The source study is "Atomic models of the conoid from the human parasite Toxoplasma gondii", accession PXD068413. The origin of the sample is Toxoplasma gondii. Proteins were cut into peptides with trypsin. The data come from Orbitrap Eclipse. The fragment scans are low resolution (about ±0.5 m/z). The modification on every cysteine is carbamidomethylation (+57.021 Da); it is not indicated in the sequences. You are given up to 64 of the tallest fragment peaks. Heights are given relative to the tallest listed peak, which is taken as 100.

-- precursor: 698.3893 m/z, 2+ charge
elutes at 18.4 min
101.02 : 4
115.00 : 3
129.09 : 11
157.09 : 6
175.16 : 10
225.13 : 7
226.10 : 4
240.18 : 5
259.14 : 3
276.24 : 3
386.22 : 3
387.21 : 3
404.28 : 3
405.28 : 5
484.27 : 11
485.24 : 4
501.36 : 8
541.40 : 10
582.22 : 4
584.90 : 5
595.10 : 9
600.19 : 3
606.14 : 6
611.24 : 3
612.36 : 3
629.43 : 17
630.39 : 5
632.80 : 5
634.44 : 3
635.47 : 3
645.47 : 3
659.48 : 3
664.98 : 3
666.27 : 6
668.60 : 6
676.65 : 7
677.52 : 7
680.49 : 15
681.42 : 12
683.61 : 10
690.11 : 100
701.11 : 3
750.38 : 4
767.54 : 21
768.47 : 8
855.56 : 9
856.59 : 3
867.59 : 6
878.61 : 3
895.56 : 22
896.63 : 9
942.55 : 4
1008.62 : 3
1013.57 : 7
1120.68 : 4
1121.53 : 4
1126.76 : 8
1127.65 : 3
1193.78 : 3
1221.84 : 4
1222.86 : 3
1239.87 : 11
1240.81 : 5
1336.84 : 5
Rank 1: RILASPEQPQTR (prob. 99%)
PTMs: none
Calculated mass: 1394.7630 Da
Precursor mass error: +0.7 ppm
Backbone bonds with an ion: 10 of 11
From protein: Uncharacterized protein (TGME49_263200, S8GMF3)
Protein positions: 520-531
Observed mass: 1394.764 Da
Fragment assignments:
ion	m/z
b8+	895.56
b7+	767.54
y5+	629.43
a1+	129.09
y4-NH3+	484.27
y11+	1239.87
b5+	541.40
y1+	175.16
y7+	855.56
b8+ iso1	896.63
y10+	1126.76
y4+	501.36
b7+ iso1	768.47
y9+	1013.57
a8+	867.59
y5+ iso1	630.39
y11+ iso1	1240.81
y8+	942.55
b10+	1120.68
y4-NH3+ iso1	485.24
y2+	276.24
y3-NH3+	387.21
y10+ iso1	1127.65
y2-NH3+	259.14
y7+ iso1	856.59
y3+	404.28
y3-H2O+	386.22
y5-NH3+	612.36
a11+	1193.78
b8-NH3+	878.61